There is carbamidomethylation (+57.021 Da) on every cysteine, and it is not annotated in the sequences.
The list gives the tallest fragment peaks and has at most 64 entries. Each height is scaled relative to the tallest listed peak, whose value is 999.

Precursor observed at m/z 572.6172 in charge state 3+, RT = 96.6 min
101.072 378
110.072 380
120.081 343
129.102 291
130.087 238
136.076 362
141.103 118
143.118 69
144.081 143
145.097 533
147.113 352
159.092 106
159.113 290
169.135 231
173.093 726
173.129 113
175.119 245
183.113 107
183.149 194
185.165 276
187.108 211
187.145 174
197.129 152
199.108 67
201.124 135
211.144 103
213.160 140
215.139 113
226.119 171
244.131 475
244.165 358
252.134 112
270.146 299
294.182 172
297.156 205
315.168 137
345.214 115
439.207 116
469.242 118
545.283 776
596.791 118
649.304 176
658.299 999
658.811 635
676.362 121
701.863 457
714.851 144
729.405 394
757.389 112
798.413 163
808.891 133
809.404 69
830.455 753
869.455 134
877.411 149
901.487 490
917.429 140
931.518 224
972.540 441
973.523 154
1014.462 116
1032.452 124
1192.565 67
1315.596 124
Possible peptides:
- VSTLPGFHCVSADTPK (99%)
Formula: C75H118N20O24S
Mass error: -3.0 ppm
Matched intensity: 30%
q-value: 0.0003
Protein's organism: Gallus gallus
Measured neutral mass: 1714.830 Da
Order not fixed by the main ion series: P5-F7, C9-D13
Peak assignments: y12++ (658.30); immonium H (110.07); y2 (244.17); y1 (147.11); immonium F (120.08); b3-H2O (270.15); y1-H2O (129.10); a2 (159.11); y1-NH3 (130.09); b2 (187.11); y12-H2O++ (649.30); y8 (877.41); y13++ (714.85); y15++ (808.89); y12 (1315.60); y9 (1014.46); y8++ (439.21); y3 (345.21)
Likely also present: TAAATALPSWR (2+), giving b2 (173.09); y1 (175.12); b3 (244.13); b4 (315.17); y4 (545.28); y6 (729.41); y7 (830.46); y8 (901.49)

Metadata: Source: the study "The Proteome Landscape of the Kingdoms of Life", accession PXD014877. The protein sample was treated with trypsin for digestion. Instrument: Q Exactive; fragmentation: HCD.